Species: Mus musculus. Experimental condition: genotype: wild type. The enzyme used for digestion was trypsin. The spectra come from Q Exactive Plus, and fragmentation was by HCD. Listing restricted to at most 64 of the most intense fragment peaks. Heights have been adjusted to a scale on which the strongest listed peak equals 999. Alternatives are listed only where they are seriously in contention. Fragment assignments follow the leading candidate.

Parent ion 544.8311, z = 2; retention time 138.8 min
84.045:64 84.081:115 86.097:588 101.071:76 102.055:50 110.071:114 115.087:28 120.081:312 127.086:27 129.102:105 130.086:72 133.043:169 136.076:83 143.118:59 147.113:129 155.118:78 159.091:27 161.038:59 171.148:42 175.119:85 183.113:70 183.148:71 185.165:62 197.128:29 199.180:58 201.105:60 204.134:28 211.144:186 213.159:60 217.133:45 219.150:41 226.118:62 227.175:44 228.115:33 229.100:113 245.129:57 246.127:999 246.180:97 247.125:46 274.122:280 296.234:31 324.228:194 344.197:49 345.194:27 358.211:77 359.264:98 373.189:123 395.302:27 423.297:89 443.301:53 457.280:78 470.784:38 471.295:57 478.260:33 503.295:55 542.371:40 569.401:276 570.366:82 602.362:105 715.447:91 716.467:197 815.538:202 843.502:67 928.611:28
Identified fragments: 147.113 y1, 246.180 y2, 359.264 y3, 569.401 y5, 716.467 y6, 815.538 y7, 274.122 b2, 373.189 b3, 129.102 y1-H2O, 130.086 y1-NH3, 133.043 a1, 246.127 a2, 345.194 a3, 183.148 internal PL-CO, 185.165 internal LV-CO, 199.180 internal LI-CO, 211.144 internal PL, 213.159 internal LV, 217.133 internal FP-CO, 227.175 internal LI, 245.129 internal FP, 324.228 internal PLI, 344.197 internal VFP, 358.211 internal FPL, 423.297 internal PLIV, 457.280 internal LVFP, 471.295 internal FPLI, 84.081 Imm-K-NH3, 86.097 Imm-L/I, 120.081 Imm-F
Match: C(+57.02)LVFPLIVK, 0.99
Chemical formula: C53H89N11O11S; Mass error: +1.2 ppm; Explained intensity: 72%; Cleavages seen: 6 of 8; Stretches of unproven order: C1-L2, P5-L6